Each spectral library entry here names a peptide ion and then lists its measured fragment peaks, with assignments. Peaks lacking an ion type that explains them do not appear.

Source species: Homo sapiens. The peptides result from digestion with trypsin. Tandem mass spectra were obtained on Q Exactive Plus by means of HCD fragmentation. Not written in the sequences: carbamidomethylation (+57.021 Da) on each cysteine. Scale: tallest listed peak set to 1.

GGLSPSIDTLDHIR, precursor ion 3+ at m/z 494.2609
110.071 <0.13> (imm H)
175.119 <0.40> (y1)
200.140 <0.12> (a3)
228.135 <0.35> (b3)
258.145 <0.14> (GLS internal)
287.172 <0.13> (a4)
297.157 <0.17> (b4-H2O)
315.167 <0.25> (b4)
413.205 <0.19> (PSID internal)
425.262 <0.51> (y3)
483.254 <0.12> (y8-NH3++)
526.280 <0.14> (y9-H2O++)
535.283 <0.20> (y9++)
535.787 <0.25> (y9++ isotope)
540.288 <0.51> (y4)
583.811 <0.40> (y10++)
584.313 <0.57> (y10++ isotope)
627.330 <0.19> (y11++)
627.833 <0.29> (y11++ isotope)
653.378 <0.27> (y5)
754.411 <0.43> (y6)
869.449 <1.00> (y7)
982.529 <0.29> (y8)
1052.552 <0.11> (y9-NH3)
1069.567 <0.58> (y9)
1070.566 <0.59> (y9 isotope)
Est. probability: 0.99

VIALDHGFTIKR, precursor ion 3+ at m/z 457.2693
110.072 <0.08> (imm H)
120.081 <0.07> (imm F)
157.134 <0.15> (IA-CO internal)
175.119 <0.20> (y1)
185.130 <0.11> (IA internal)
185.165 <0.65> (a2)
213.161 <0.16> (b2)
253.097 <0.12> (DH internal)
429.751 <0.46> (y7++)
437.219 <0.07> (ALDH internal)
478.263 <0.05> (y8-H2O++)
487.269 <0.17> (y8++)
517.351 <0.08> (y4)
534.809 <0.04> (y9-H2O++)
543.813 <0.15> (y9++)
579.324 <1.00> (y10++)
635.869 <0.20> (y11++)
664.421 <0.11> (y5)
721.434 <0.60> (y6)
858.501 <0.14> (y7)
973.516 <0.20> (y8)
Est. probability: 0.99

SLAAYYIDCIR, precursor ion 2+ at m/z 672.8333
136.075 <0.16> (imm Y)
173.128 <0.65> (a2)
201.123 <0.79> (b2)
272.160 <0.57> (b3)
343.198 <0.14> (b4)
448.234 <0.27> (y3)
563.261 <0.21> (y4)
676.346 <0.56> (y5)
839.405 <1.00> (y6)
1002.469 <0.99> (y7)
1073.502 <0.71> (y8)
1144.553 <0.65> (y9)
Est. probability: 0.99